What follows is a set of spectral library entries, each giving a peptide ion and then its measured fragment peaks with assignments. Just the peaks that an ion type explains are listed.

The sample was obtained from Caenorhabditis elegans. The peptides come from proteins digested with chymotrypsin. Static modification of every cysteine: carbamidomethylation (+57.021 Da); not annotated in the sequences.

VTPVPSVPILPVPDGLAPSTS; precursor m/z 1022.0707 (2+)
- 189.087 | 501 (y(2)-H2O)
- 207.098 | 233 (y(2))
- 266.150 | 666 (internal-VPS-H2O)
- 270.109 | 366 (internal-PDG)
- 276.119 | 141 (y(3)-H2O)
- 280.166 | 425 (b(3)-H2O)
- 284.161 | 385 (internal-VPS)
- 286.140 | 249 (internal-DGL)
- 294.130 | 122 (y(3))
- 298.176 | 251 (b(3))
- 310.212 | 154 (internal-VPI)
- 324.228 | 480 (internal-PIL)
- 357.177 | 119 (internal-DGLA)
- 373.173 | 184 (y(4)-H2O)
- 381.214 | 245 (internal-PVPS)
- 383.193 | 382 (internal-PDGL)
- 383.229 | 215 (internal-VPSV)
- 391.183 | 999 (y(4))
- 397.245 | 158 (b(4))
- 421.281 | 165 (internal-PILP)
- 454.230 | 663 (internal-PDGLA)
- 462.221 | 241 (y(5))
- 466.229 | 104 (internal-PVPDG)
- 494.298 | 177 (b(5))
- 520.350 | 243 (internal-PILPV)
- 551.283 | 157 (internal-PDGLAP)
- 563.321 | 183 (b(6)-H2O)
- 579.315 | 227 (internal-PVPDGL)
- 581.332 | 175 (b(6))
- 607.381 | 167 (internal-PSVPIL)
- 662.388 | 269 (b(7)-H2O)
- 680.398 | 227 (b(7))
- 844.406 | 420 (y(9))
- 1040.524 | 141 (y(11))
Reliability: 0.99

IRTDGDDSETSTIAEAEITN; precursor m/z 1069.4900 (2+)
- 217.082 | 317 (y(2)-NH3)
- 234.109 | 627 (y(2))
- 272.124 | 456 (internal-AEA)
- 385.208 | 309 (internal-IAEA)
- 401.166 | 250 (internal-AEAE)
- 486.267 | 261 (b(4))
- 545.737 | 366 (b(10)++)
- 630.771 | 807 (b(12)-H2O++)
- 658.320 | 403 (b(6))
- 773.346 | 727 (b(7))
- 989.417 | 672 (b(9))
- 1090.468 | 312 (b(10))
- 1260.533 | 794 (b(12)-H2O)
- 1278.542 | 651 (b(12))
- 1363.631 | 786 (a(13))
- 1391.637 | 650 (b(13))
- 1434.677 | 439 (a(14))
- 1462.675 | 424 (b(14))
- 1591.708 | 923 (b(15))
- 1763.786 | 485 (a(17))
- 1791.788 | 999 (b(17))
Reliability: 0.99

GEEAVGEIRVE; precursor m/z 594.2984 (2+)
- 159.078 | 227 (a(2))
- 173.092 | 58 (internal-EA-CO)
- 187.072 | 425 (b(2))
- 201.087 | 91 (internal-EA)
- 228.135 | 125 (internal-AVG)
- 298.104 | 29 (b(3)-H2O)
- 316.114 | 179 (b(3))
- 357.177 | 76 (internal-EAVG)
- 359.156 | 29 (a(4))
- 369.141 | 48 (b(4)-H2O)
- 386.203 | 41 (y(3)-NH3)
- 387.152 | 114 (b(4))
- 403.230 | 60 (y(3))
- 456.257 | 63 (internal-GEIR)
- 516.314 | 293 (y(4))
- 645.356 | 99 (y(5))
- 702.379 | 999 (y(6))
- 801.447 | 324 (y(7))
- 872.483 | 242 (y(8))
- 941.469 | 43 (b(9))
- 983.517 | 39 (y(9)-H2O)
- 1001.526 | 93 (y(9))
Reliability: 0.99

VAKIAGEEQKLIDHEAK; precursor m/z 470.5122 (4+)
- 157.134 | 161 (internal-IA-CO)
- 159.076 | 159 (internal-GE-CO)
- 171.113 | 253 (b(2))
- 185.129 | 206 (internal-IA)
- 187.071 | 215 (internal-GE)
- 200.139 | 719 (y(2)-H2O)
- 218.150 | 494 (y(2))
- 242.150 | 135 (internal-IAG)
- 253.093 | 203 (internal-DH)
- 258.109 | 264 (internal-EQ)
- 267.109 | 326 (internal-HE)
- 313.224 | 254 (internal-AKI)
- 316.115 | 189 (internal-GEE)
- 329.182 | 360 (y(3)-H2O)
- 347.193 | 255 (y(3))
- 382.136 | 287 (internal-DHE)
- 387.151 | 145 (internal-EEQ)
- 412.293 | 165 (b(4))
- 484.252 | 999 (y(4))
- 495.220 | 162 (internal-IDHE)
- 499.291 | 149 (internal-EQKL)
- 532.795 | 187 (y(9)-NH3++)
- 599.279 | 688 (y(5))
- 712.364 | 681 (y(6))
- 807.438 | 185 (y(7)-H2O)
- 825.448 | 724 (y(7))
- 953.544 | 404 (y(8))
- 1192.634 | 167 (y(10)-H2O)
- 1396.709 | 549 (y(12))
- 1449.730 | 236 (y(13)-H2O)
- 1467.748 | 605 (y(13))
- 1580.835 | 259 (y(14))
Reliability: 0.99